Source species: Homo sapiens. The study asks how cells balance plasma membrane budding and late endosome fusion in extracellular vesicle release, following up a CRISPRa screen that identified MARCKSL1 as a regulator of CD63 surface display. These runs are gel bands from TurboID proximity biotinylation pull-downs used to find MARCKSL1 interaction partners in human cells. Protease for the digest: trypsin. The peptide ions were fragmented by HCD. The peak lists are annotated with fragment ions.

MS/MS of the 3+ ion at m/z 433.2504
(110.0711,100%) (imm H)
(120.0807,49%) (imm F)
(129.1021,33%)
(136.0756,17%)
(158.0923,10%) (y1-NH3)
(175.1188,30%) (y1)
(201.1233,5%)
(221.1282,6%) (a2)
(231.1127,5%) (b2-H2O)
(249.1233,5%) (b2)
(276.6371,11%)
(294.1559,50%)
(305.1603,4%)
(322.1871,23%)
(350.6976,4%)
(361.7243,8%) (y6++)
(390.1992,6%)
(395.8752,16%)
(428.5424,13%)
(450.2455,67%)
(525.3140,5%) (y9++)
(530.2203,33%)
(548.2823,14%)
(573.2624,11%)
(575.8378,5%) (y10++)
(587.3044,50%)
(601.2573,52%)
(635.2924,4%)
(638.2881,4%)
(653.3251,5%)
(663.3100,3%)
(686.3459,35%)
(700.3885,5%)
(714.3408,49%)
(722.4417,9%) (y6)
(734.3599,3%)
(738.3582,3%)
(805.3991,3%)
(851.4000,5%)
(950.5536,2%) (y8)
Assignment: FTVDLPKKHGR (prob. 99%)
Modified residues: none | Explained intensity: 31% | Bond coverage: 5 of 10 | Protein: Eukaryotic peptide chain release factor subunit 1 (ETF1, P62495) | Protein positions: 172-182 | Protein's organism: Homo sapiens | Precursor neutral mass: 1296.729 Da | Order taken from the database: D4-L5, P6-G10